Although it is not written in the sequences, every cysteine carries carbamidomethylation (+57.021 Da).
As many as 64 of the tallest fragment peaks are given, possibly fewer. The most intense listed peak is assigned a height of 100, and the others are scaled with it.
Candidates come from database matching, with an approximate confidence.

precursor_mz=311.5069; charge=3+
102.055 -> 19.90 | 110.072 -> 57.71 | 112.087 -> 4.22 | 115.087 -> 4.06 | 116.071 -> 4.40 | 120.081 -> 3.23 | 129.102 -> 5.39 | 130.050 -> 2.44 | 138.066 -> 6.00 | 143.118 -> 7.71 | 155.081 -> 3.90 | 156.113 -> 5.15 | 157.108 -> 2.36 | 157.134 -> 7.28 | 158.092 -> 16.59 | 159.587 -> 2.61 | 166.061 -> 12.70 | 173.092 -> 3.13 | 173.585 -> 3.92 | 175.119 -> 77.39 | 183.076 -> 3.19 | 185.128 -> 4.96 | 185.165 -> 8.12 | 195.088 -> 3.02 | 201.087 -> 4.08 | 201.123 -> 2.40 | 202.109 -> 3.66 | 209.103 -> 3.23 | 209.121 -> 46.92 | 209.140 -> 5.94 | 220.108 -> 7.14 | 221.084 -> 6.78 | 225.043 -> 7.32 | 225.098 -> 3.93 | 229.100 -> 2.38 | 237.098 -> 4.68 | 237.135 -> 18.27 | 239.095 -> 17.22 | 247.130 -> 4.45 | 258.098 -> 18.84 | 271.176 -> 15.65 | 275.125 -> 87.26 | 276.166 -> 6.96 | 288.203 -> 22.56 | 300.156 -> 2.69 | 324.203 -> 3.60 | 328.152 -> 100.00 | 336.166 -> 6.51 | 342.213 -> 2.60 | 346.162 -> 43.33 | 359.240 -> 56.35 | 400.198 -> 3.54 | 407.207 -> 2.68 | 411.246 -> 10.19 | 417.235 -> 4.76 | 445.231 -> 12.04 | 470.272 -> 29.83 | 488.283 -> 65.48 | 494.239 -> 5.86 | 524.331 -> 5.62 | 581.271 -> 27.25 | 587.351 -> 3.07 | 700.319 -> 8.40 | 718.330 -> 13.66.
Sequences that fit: {"HHAVEALR": 0.99}
Modifications: none
Theoretical neutral mass: 931.4988 Da
Mass error: +0.1 ppm
Share of listed intensity explained: 69%
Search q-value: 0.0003
Neutral mass: 931.499 Da
Labelled peaks: 102.055 -> immonium E, 110.072 -> immonium H, 112.087 -> immonium R-NH3, 138.066 -> b2++, 157.108 -> y1-H2O, 157.134 -> int(AL-CO), 158.092 -> y1-NH3, 173.092 -> int(EA-CO), 173.585 -> b3++, 175.119 -> y1, 183.076 -> int(EA-H2O), 185.128 -> int(AL), 201.087 -> int(EA), 209.103 -> int(HA), 247.130 -> a2, 271.176 -> y2-NH3, 275.125 -> b2, 288.203 -> y2, 300.156 -> int(AVE), 328.152 -> b3-H2O, 342.213 -> y3-NH3, 346.162 -> b3, 359.240 -> y3, 417.235 -> a4, 445.231 -> b4, 470.272 -> y4-H2O, 488.283 -> y4, 587.351 -> y5

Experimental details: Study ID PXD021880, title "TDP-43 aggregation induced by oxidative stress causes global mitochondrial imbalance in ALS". Sampled organism(s): Mus musculus. Proteins were cut into peptides with trypsin. MS/MS acquired on Q Exactive HF. Peaks come from MaxQuant's processed lists, in which most multiply charged fragments are given as 1+.